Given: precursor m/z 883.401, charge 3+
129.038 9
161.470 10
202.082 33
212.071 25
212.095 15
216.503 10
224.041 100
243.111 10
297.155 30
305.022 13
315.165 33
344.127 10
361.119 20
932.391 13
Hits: {"NSLQNNDPSPATAEEGGYVHYQEK": "60%"}
Peak identities: {"b2": 202.082, "b3": 315.165, "b3-18": 297.155}

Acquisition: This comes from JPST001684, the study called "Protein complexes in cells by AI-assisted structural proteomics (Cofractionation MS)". The sample was obtained from Bacillus subtilis subsp. subtilis str. 168. Sample details: strain: 168. Protein digestion was performed with trypsin. Spectra from Q Exactive.